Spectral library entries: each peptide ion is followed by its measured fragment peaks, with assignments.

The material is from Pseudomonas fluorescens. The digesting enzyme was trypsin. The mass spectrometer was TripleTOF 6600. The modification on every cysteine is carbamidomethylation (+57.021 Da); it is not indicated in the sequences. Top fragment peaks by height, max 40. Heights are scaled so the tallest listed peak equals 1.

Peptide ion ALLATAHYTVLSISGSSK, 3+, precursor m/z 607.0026
86.096|0.116[L/I immonium] 157.133|0.033[a2]
173.128|0.124 185.126|0.028[b2]
201.124|0.037 300.155|0.031
315.165|0.038 378.193|0.017
399.224|0.020 414.231|0.017
465.226|0.057[y5] 533.306|0.020
556.282|0.039 578.313|0.027[y6]
609.035|0.043 609.334|0.042
646.382|0.022 665.347|0.120[y7]
671.319|0.098 778.431|0.048[y8]
780.400|0.048 800.356|0.383
817.941|0.082[y16(2+)] 818.440|0.353
826.509|0.017 899.429|0.147
917.506|0.159 924.486|0.017[b9-H2O]
959.492|0.042 996.446|0.039
1013.469|0.452 1041.574|0.029[b10]
1087.573|0.017 1141.611|0.019[y11]
1213.608|1.000 1216.657|0.196
1450.752|0.022[y14] 1491.779|0.023
1521.803|0.146[y15] 1620.814|0.104
How sure: confident

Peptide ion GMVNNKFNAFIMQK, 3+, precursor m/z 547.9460
86.096|0.016[L/I immonium] 104.054|0.010[M immonium]
113.071|0.044 120.081|0.025[F immonium]
129.102|0.016[y1-H2O] 161.075|0.049[a2]
189.069|0.050[b2] 272.173|0.018
275.169|0.011[y2] 367.196|0.014
401.215|0.016 406.211|0.042[y3]
482.732|0.012 496.239|0.024
500.280|0.050 519.295|0.087[y4]
520.292|0.015 549.827|0.063
595.305|0.032 599.347|0.053
602.323|0.022 666.364|0.118[y5]
694.373|0.019 695.417|0.117
737.401|0.042[y6] 791.390|0.013[b7]
851.446|0.045[y7] 867.397|0.024
959.443|0.011[b9-NH3] 964.455|0.017
976.460|0.014[b9] 998.512|0.065[y8]
1096.523|0.082 1240.654|0.018[y10]
1337.659|0.022[y11-NH3] 1354.693|0.319[y11]
1436.729|0.028[y12-NH3] 1453.762|0.320[y12]
1641.832|1.000[prec]
How sure: confident

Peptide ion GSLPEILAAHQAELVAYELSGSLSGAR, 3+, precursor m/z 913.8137
86.097|0.122[L/I immonium] 136.078|0.036[Y immonium]
303.177|0.058[y3] 390.210|0.065[y4]
503.292|0.040[y5] 590.322|0.067[y6]
647.349|0.721[y7] 716.377|0.040[y8-H2O]
721.373|0.047 734.380|1.000[y8]
766.419|0.056 817.418|0.026
834.453|0.029 847.462|0.581[y9]
860.464|0.040 916.477|0.062
933.509|0.026 947.499|0.026
976.506|0.358[y10] 990.510|0.026
1060.546|0.108 1139.570|0.455[y11]
1173.617|0.093 1210.604|0.496[y12]
1241.649|0.034[y24(2+)] 1272.703|0.056
1287.687|0.047 1309.675|0.048[y13]
1317.686|0.035[b13] 1317.690|0.140
1343.724|0.050 1430.768|0.134[b14]
1529.798|0.025 1529.833|0.148[b15]
1600.853|0.043[b16] 1830.000|0.114
1892.969|0.028[b18] 2006.068|0.059[b19]
2093.111|0.098[b20] 2738.455|0.062
How sure: confident